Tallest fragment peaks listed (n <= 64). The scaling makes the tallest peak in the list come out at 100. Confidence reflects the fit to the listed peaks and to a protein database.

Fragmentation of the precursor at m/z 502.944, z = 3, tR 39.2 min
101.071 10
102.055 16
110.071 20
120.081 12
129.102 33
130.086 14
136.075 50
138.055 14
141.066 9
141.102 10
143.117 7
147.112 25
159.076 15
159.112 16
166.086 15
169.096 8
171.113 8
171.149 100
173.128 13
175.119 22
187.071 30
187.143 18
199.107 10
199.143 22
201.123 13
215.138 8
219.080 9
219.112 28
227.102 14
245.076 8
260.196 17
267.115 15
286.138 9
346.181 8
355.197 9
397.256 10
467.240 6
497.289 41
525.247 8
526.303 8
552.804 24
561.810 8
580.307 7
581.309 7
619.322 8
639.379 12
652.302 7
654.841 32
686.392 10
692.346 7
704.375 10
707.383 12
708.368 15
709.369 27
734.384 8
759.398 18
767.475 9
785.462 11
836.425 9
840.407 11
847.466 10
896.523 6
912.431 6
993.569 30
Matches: {"VVADEPEKIEHLK": "firm, 99%"}
Molecular formula: C67H111N17O22
Share of listed intensity explained: 46%
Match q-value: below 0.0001
Neutral mass: 1505.810 Da
Residues the ladder does not order: I9-E10
Matched peaks: {"102.055": "immonium E", "110.071": "immonium H", "129.102": "y1-H2O", "130.086": "y1-NH3", "147.112": "y1", "171.149": "a2", "199.143": "b2", "260.196": "y2", "286.138": "internal VAD", "355.197": "internal PEK", "397.256": "y3", "497.289": "y8²⁺", "552.804": "y9-H2O²⁺", "561.810": "y9²⁺", "619.322": "y10²⁺", "639.379": "y5", "654.841": "y11²⁺", "704.375": "y12²⁺", "734.384": "internal PEKIEH", "767.475": "y6", "896.523": "y7", "993.569": "y8"}

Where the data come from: Source organism: Drosophila melanogaster. Digestion of the proteins employed trypsin. How were the spectra acquired? On Q Exactive, using HCD.